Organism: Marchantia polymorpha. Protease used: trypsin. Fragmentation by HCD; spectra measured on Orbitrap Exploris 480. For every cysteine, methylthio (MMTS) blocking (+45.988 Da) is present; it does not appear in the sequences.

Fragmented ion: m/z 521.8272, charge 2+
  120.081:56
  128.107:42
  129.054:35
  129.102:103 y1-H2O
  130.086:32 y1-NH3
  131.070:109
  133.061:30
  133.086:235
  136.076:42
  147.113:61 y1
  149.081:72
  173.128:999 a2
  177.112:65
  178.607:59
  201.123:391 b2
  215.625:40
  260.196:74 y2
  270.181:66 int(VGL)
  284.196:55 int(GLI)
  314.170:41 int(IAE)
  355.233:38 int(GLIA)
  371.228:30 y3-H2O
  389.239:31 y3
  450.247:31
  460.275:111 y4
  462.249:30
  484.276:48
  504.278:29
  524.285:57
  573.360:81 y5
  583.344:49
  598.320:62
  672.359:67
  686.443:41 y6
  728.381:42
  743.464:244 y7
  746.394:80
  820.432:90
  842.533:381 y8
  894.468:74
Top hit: TVVGLIAELK, 99%
PTMs: none | Matched intensity: 66% | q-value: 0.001 | Source protein: RuBisCO large subunit-binding protein subunit alpha, chloroplastic (AXG93_509s1240, A0A176WBB0)